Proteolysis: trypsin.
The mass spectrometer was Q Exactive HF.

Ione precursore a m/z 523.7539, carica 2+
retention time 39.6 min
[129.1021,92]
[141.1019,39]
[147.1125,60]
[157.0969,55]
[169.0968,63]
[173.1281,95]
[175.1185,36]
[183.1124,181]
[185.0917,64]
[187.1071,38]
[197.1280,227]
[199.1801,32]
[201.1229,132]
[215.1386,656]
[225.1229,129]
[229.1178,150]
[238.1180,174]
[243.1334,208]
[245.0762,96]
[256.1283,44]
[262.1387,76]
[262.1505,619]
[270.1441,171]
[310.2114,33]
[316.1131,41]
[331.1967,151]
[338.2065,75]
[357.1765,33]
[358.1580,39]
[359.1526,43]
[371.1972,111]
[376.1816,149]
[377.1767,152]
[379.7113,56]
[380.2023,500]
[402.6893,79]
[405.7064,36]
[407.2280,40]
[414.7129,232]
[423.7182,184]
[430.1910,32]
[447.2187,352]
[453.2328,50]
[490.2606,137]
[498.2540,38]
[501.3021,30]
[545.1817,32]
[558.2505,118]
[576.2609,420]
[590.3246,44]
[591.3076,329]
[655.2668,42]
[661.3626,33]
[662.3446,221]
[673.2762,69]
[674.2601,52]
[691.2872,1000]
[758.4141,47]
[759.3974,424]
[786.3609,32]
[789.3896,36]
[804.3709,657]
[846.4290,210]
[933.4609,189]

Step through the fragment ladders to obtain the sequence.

From precursor m/z 523.7539 and charge 2+, the neutral mass comes to 1045.493 Da.

y ladder (C-terminus first), start = water + proton (19.018):
y1 147.1125: +128.0947 = K
y2 262.1387: +115.0262 = D
y3 376.1816: +114.0429 = N
y4 447.2187: +71.0371 = A
y5 576.2609: +129.0422 = E
y6 691.2872: +115.0263 = D
y7 804.3709: +113.0837 = L/I
Last y ion to MH+: 242.13 = a gap that may be E + L/I, or K + N (this step gives no order)

What the steps support is [gap 242.13]LDEANDK; they leave the rest open. Each L may be isoleucine.

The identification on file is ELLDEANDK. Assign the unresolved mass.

The gap of 242.13 is EL, calculated 242.127.
Its calculated mass is 1045.493 Da, and the precursor gives 1045.493.

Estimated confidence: 0.99
Ions assigned:
129.1021: y1-H2O
147.1125: y1
201.1229: internal LD-CO
215.1386: a2
225.1229: b2-H2O
229.1178: internal LD
243.1334: b2
245.0762: internal DE
262.1387: y2
316.1131: internal DEA
338.2065: b3-H2O
358.1580: internal LDE
359.1526: y3-NH3
376.1816: y3
402.6893: y7^2
430.1910: y4-NH3
447.2187: y4
453.2328: b4-H2O
558.2505: y5-H2O
576.2609: y5
673.2762: y6-H2O
674.2601: y6-NH3
691.2872: y6
786.3609: y7-H2O
804.3709: y7